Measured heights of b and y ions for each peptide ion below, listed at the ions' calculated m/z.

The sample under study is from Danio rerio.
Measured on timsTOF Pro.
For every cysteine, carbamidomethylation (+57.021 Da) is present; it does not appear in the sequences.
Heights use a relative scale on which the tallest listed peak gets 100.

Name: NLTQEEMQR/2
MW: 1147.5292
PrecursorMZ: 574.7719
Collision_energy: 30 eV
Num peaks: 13
228.134 38 b2
303.178 5 y2
329.182 30 b3
434.218 38 y3
457.241 25 b4
563.261 77 y4
586.283 24 b5
692.303 68 y5
715.326 19 b6
820.362 39 y6
846.366 13 b7
921.409 100 y7
1034.494 14 y8

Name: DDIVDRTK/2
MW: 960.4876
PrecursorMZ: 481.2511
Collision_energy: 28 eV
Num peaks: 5
404.262 58 y3
519.289 16 y4
618.357 100 y5
731.441 12 y6
846.468 14 y7

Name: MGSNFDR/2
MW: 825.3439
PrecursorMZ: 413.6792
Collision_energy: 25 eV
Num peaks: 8
189.069 10 b2
276.101 9 b3
290.146 19 y2
437.214 12 y3
537.213 7 b5
551.257 29 y4
638.289 15 y5
695.311 100 y6

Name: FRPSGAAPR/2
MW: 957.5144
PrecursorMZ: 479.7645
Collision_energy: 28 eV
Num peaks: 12
272.172 7 y2
304.177 59 b2
343.209 24 y3
414.246 30 y4
471.267 8 y5
488.262 7 b4
545.283 37 b5
558.299 41 y6
616.320 39 b6
655.352 100 y7
687.357 46 b7
784.410 8 b8

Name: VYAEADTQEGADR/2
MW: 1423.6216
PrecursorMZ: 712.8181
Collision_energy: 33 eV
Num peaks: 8
418.204 69 y4
547.247 85 y5
675.306 73 y6
776.353 100 y7
891.380 19 y8
962.417 48 y9
1091.460 62 y10
1162.497 21 y11

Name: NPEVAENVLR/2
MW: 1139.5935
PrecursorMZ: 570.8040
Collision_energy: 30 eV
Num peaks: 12
212.103 13 b2
288.203 8 y2
341.146 21 b3
387.271 14 y3
440.214 15 b4
501.314 27 y4
511.251 15 b5
630.357 22 y5
701.394 100 y6
800.462 57 y7
929.505 34 y8
1026.558 9 y9

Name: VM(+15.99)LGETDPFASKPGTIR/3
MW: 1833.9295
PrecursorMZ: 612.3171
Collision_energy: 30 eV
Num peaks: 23
247.111 90 b2
360.195 100 b3
417.217 13 b4
446.272 34 y4
488.782 62 y9++
537.309 55 y10++
543.325 88 y5
546.259 13 b5
594.822 74 y11++
645.346 53 y12++
647.307 73 b6
671.420 61 y6
695.340 34 b13++
709.867 62 y13++
738.378 83 y14++
758.452 68 y7
762.334 60 b7
794.920 62 y15++
829.489 62 y8
830.916 45 b16++
868.438 19 y16++
976.557 12 y9
1073.610 26 y10

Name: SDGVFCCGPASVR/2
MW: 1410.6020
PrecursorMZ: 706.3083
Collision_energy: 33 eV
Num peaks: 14
260.088 30 b3
359.156 100 b4
361.219 31 y3
432.257 17 y4
506.225 26 b5
529.309 30 y5
586.331 43 y6
666.255 6 b6
746.361 33 y7
826.286 12 b7
906.392 27 y8
1051.397 6 b10
1053.460 18 y9
1209.550 6 y11

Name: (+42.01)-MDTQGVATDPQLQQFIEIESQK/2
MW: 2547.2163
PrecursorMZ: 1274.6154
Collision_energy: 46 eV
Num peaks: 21
275.171 29 y2
289.085 18 b2
362.203 32 y3
390.133 30 b3
491.246 55 y4
518.192 6 b4
575.213 56 b5
604.330 59 y5
674.281 100 b6
733.373 28 y6
745.319 49 b7
846.366 46 b8
846.457 25 y7
961.393 32 b9
993.525 23 y8
1058.446 6 b10
1121.584 13 y9
1249.642 6 y10
1299.589 24 b12
1427.647 16 b13
1587.838 13 y13

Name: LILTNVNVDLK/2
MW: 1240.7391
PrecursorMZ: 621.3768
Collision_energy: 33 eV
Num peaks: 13
227.175 58 b2
260.197 53 y2
340.259 46 b3
375.224 73 y3
441.307 33 b4
474.292 40 y4
588.335 96 y5
687.404 44 y6
801.446 70 y7
902.494 100 y8
982.557 12 b9
1015.578 84 y9
1128.662 43 y10

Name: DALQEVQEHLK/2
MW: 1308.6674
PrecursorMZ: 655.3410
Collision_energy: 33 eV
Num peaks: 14
260.197 35 y2
300.155 43 b3
397.256 100 y3
428.214 66 b4
526.298 33 y4
557.257 39 b5
654.357 55 y5
656.325 51 b6
753.425 38 y6
784.384 29 b7
882.468 41 y7
1010.527 24 y8
1050.485 44 b9
1123.611 29 y9

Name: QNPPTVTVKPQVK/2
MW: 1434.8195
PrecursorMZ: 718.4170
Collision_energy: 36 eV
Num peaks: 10
243.109 56 b2
340.162 48 b3
437.214 61 b4
471.293 100 y4
599.388 18 y5
698.456 58 y6
799.504 34 y7
898.572 37 y8
999.620 73 y9
1193.725 44 y11

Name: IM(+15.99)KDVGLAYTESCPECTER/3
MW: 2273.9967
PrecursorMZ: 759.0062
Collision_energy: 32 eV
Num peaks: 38
261.127 6 b2
304.162 3 y2
387.215 12 b7++
396.171 26 y6++
405.209 10 y3
422.733 19 b8++
476.187 17 y7++
504.249 16 b4
504.265 20 b9++
519.703 3 y8++
554.789 12 b10++
565.240 5 y4
584.224 5 y9++
603.317 9 b5
619.310 19 b11++
634.748 12 y10++
660.339 8 b6
662.826 6 b12++
694.282 2 y5
716.279 5 y11++
742.842 12 b13++
751.798 12 y12++
773.423 22 b7
791.335 100 y6
791.368 36 b14++
844.460 10 b8
886.385 5 y15++
935.905 10 b16++
951.366 11 y7
1007.523 10 b9
1007.946 11 y17++
1038.398 6 y8
1050.950 2 b18++
1081.464 9 y18++
1108.571 7 b10
1167.441 16 y9
1237.613 6 b11
1268.488 13 y10